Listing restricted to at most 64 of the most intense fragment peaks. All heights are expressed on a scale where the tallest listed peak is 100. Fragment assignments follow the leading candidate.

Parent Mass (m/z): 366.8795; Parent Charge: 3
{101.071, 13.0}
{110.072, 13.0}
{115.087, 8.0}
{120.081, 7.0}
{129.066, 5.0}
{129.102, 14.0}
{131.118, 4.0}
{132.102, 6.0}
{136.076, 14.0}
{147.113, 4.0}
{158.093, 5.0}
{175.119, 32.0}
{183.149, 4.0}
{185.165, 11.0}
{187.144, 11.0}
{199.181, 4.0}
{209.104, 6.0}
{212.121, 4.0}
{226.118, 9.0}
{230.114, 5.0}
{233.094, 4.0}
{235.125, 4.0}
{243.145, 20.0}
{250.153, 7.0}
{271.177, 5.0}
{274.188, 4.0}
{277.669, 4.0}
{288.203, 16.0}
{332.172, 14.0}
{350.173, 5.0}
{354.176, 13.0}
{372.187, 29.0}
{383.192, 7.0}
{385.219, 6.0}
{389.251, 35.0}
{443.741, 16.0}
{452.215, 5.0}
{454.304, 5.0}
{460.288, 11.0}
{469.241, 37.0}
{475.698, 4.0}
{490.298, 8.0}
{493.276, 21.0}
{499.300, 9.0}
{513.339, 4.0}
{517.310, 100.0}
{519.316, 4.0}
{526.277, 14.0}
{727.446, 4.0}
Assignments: {"y1 +R": 175.119, "y2 +I": 288.203, "y3 +T": 389.251, "y4 +A": 460.288, "y5 +G": 517.310, "y7 +PL": 727.446, "b2 +NK": 243.145, "b3 +E": 372.187, "b4 +P": 469.241, "b4^2": 235.125, "y1-NH3": 158.093, "y2-NH3": 271.177, "y5-H2O": 499.300, "y5-H2O^2": 250.153, "b2-NH3": 226.118, "b3-H2O": 354.176, "b4-NH3": 452.215, "int(GA-CO)": 101.071, "int(GA)": 129.066, "int(GAT)": 230.114}
Best candidate: NKEPLGATIR
Reliability: 99%
Also possible: none
PTMs: none | Formula: C47H83N15O15 | Monoisotopic mass: 1097.6193 Da | Precursor error: -2.4 ppm | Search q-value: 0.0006 | Source protein: MAGUK p55 subfamily member 3 (Mpp3, O88910) | Observed mass: 1097.617 Da

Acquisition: Sample from Mus musculus. Digestion of the proteins employed trypsin. These spectra were measured on Q Exactive.